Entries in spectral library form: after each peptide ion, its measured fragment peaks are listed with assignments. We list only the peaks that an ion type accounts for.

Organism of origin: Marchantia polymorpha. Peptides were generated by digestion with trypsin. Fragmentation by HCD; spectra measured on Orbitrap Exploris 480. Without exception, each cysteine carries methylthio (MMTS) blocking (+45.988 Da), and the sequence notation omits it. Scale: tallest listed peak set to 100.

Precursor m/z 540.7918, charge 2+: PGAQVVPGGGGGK
    127.086|5 [a2]
    129.066|2 [internal GA]
    129.102|4 [y1-H2O]
    130.086|2 [y1-NH3]
    147.113|3 [y1]
    155.081|23 [b2]
    198.123|3 [a3]
    200.102|5 [internal AQ]
    200.139|2 [internal QV-CO]
    204.134|2 [y2]
    226.118|19 [b3]
    228.134|3 [internal QV]
    243.145|8 [y3-H2O]
    257.124|4 [internal GAQ]
    261.155|3 [y3]
    265.140|2 [y7(2+)]
    269.124|2 [internal PGGG]
    299.171|3 [internal AQV]
    311.170|1 [internal VPGG]
    318.177|3 [y4]
    326.145|3 [internal PGGGG]
    326.182|6 [a4]
    327.204|1 [internal QVV]
    336.167|1 [b4-H2O]
    337.150|2 [b4-NH3]
    354.177|26 [b4]
    356.192|5 [internal GAQV]
    375.198|5 [y5]
    383.167|3 [internal PGGGGG]
    425.250|8 [a5]
    432.219|7 [y6]
    435.236|1 [b5-H2O]
    436.218|4 [b5-NH3]
    453.245|19 [b5]
    524.318|3 [a6]
    529.272|100 [y7]
    552.313|6 [b6]
    628.340|29 [y8]
    727.408|12 [y9]
    838.440|5 [y10-NH3]
    855.468|3 [y10]
    926.503|4 [y11]
    966.500|2 [y12-NH3]
    983.525|9 [y12]
Confidence: 0.99